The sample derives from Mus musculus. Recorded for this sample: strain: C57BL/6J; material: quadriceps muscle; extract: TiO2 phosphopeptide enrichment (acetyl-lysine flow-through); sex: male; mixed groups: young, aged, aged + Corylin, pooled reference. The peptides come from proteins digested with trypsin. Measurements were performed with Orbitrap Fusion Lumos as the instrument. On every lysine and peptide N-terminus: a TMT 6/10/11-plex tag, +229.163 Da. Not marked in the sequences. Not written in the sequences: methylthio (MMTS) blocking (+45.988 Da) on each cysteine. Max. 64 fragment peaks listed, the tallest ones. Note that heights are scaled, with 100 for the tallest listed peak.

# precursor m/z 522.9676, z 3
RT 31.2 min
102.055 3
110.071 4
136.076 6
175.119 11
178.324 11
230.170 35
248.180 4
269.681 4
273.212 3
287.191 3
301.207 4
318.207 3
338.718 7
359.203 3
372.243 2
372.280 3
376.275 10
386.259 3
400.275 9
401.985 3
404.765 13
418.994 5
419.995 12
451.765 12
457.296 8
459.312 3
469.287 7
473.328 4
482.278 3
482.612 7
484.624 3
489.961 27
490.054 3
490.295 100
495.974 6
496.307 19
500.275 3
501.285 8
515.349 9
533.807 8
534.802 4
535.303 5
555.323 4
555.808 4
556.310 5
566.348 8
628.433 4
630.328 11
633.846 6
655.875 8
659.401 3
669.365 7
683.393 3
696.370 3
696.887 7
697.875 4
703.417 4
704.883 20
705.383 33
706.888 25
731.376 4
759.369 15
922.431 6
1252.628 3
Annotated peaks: y1 175.119; y4^2+ 404.765; y5^2+ 469.287; y6^2+ 533.807; y8^2+ 633.846; b1 301.207; b2 372.243; b3 501.285; b4 630.328; b5 759.369; b6 922.431; b8^2+ 696.887; y2-NH3 515.349; y3-NH3 628.433; a1 273.212; a5 731.376; imm. E 102.055; imm. Y 136.076; whole tag 230.170
Likeliest peptide: AAQ(+0.98)EEYIKR
Estimated confidence: very high, 99%
Could also be: none found
Elemental formula: C64[13C]8H117N15[15N]2O21
Theoretical neutral mass: 1565.8819 Da
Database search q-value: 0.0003
Neutral mass: 1565.881 Da